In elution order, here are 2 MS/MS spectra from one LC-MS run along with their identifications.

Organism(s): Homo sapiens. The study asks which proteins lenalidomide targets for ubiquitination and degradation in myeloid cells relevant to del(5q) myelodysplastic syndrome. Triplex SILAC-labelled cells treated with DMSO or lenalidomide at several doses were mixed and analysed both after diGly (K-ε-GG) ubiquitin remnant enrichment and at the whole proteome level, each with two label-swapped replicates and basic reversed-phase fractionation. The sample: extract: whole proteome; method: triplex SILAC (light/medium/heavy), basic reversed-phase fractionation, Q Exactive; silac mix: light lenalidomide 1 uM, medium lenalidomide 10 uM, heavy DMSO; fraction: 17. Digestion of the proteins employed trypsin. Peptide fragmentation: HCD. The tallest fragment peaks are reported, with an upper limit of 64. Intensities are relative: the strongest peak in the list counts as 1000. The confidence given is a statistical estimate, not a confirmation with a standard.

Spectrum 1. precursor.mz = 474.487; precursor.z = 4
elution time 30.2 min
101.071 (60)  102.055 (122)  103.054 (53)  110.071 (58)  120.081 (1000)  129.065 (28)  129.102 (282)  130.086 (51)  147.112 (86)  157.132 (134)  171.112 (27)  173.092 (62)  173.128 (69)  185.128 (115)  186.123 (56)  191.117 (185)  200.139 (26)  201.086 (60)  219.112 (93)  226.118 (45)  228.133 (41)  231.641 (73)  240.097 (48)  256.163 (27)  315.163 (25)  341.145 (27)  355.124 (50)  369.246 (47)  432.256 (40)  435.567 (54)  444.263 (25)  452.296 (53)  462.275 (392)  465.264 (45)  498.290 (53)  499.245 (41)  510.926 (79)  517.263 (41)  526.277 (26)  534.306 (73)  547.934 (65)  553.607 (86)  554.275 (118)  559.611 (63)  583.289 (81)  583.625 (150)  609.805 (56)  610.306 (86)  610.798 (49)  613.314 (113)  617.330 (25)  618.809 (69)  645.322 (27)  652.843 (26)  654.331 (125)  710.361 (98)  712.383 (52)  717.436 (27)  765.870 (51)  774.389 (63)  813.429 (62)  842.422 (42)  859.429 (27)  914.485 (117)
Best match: FAEQDAKEEANKAMGKK
Confidence: very high
Share of listed intensity explained: 47% | Protein: Peptidyl-prolyl cis-trans isomerase FKBP5 (FKBP5, Q13451) | Location: 416-432
What each peak is:
| m/z | ion |
|---|---|
| 120.081 | Imm-F |
| 129.102 | y1-H2O |
| 191.117 | a2 |
| 583.625 | y16 3+ iso1 |
| 102.055 | Imm-E |
| 710.361 | y13 2+ |
| 219.112 | b2 |
| 147.112 | y1 |
| 583.289 | y16 3+ |
| 534.306 | y5 |
| 559.611 | y15 3+ |
| 774.389 | y14 2+ |
| 101.071 | Imm-Q |
| 435.567 | y12 3+ |
| 765.870 | y14-NH3 2+ |
| 130.086 | y1-NH3 |
| 652.843 | y12 2+ |
| 315.163 | int. DAK |
| 617.330 | y11 2+ |

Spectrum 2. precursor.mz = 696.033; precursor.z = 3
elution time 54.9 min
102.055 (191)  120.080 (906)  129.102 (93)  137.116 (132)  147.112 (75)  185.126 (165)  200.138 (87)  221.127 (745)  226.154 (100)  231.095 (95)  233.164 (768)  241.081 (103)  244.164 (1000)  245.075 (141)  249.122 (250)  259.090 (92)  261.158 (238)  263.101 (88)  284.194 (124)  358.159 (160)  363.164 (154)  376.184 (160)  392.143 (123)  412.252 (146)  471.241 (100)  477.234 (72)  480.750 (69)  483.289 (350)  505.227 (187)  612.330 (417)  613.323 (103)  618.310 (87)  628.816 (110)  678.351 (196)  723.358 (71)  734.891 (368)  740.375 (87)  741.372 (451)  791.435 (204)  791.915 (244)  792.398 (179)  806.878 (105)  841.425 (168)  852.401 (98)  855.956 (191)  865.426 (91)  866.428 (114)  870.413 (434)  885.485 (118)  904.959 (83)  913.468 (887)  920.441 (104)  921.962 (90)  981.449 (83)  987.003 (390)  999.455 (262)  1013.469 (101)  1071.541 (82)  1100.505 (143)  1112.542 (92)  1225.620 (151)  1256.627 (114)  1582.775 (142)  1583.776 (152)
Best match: IFDEILVNAADNKQRDPK
Confidence: very high
Share of listed intensity explained: 54% | Protein: DNA topoisomerase 2-alpha (TOP2A, P11388) | Location: 84-101
What each peak is:
| m/z | ion |
|---|---|
| 244.164 | y2 |
| 120.080 | Imm-F |
| 913.468 | y16 2+ |
| 233.164 | a2 |
| 987.003 | y17 2+ |
| 734.891 | y13 2+ |
| 261.158 | b2 |
| 791.435 | y14 2+ |
| 678.351 | y12 2+ |
| 102.055 | Imm-E |
| 855.956 | y15 2+ |
| 505.227 | b4 |
| 358.159 | int. DEI |
| 376.184 | b3 |
| 245.075 | int. DE |
| 392.143 | int. FDE |
| 885.485 | y7 |
| 1256.627 | y11 |
| 628.816 | y11 2+ |
| 226.154 | y2-H2O |
| 471.241 | int. DEIL |
| 129.102 | y1-H2O |
| 921.962 | b16 2+ |
| 263.101 | int. FD |
| 618.310 | b5 |
| 904.959 | y16-NH3 2+ |
| 1071.541 | y9 |
| 147.112 | y1 |
| 477.234 | a4 |